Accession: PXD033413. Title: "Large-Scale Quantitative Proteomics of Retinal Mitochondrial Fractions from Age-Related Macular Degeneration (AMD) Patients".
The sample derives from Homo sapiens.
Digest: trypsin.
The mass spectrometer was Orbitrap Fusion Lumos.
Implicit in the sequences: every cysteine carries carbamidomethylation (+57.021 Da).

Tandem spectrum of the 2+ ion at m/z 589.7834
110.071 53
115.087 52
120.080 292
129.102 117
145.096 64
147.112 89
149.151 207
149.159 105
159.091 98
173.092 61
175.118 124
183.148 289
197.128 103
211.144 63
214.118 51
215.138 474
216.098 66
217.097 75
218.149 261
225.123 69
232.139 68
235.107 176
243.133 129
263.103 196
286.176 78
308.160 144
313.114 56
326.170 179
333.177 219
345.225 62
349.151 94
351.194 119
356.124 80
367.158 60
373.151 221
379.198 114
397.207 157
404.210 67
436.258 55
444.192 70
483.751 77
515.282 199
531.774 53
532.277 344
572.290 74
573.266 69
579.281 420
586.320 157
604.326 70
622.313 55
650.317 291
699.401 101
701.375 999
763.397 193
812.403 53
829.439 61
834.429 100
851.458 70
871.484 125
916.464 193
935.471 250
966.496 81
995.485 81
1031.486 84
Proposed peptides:
1. FDSQPCVLGR 0.99
Modifications: only the fixed ones | Error: -2.3 ppm | Backbone bonds with an ion: 8 of 9 | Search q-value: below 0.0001 | From protein: Butyrophilin subfamily 2 member A1 (BTN2A1, Q7KYR7) | Species: Homo sapiens | Neutral mass: 1177.552 Da
Peak labels: 120.080 is imm F | 175.118 is y1+ | 232.139 is y2+ | 235.107 is a2+ | 263.103 is b2+ | 345.225 is y3+ | 351.194 is y6++ | 604.326 is y5+ | 701.375 is y6+ | 812.403 is y7-NH3+ | 829.439 is y7+ | 916.464 is y8+ | 1031.486 is y9+